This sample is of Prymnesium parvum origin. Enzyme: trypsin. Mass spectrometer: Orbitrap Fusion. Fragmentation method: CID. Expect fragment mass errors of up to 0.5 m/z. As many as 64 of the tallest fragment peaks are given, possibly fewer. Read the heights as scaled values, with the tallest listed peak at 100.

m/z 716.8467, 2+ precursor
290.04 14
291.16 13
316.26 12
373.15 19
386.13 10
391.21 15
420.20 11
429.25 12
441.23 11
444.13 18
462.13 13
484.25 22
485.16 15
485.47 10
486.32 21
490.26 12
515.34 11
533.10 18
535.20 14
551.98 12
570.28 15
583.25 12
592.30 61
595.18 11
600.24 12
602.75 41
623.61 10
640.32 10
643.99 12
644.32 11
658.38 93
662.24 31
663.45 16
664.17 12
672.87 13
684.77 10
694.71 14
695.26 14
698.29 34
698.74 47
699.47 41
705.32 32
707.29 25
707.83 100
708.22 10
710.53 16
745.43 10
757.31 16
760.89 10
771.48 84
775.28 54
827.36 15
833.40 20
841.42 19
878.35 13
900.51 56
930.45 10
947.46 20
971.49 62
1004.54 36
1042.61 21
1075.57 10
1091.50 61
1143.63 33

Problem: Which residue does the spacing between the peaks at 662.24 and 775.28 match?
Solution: Spacing 113.04 -> leucine or isoleucine (L/I), residue mass 113.08.

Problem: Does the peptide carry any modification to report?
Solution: Yes. On the peptide: carbamidomethylation on C1.

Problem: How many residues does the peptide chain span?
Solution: A total of 13 residues.

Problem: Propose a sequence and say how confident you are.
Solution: C(cam)ETAAELPATIEK
Probability correct: 99%

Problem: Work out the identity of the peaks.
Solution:
290.04	b2
373.15	b3-18
391.21	b3
444.13	b4-18
462.13	b4
486.32	y9^2
490.26	y4
533.10	b5
640.32	y6-18
644.32	b6-18
658.38	y6
662.24	b6
707.83	p-18^2
757.31	b7-18
771.48	y7
775.28	b7
900.51	y8
971.49	y9
1042.61	y10
1143.63	y11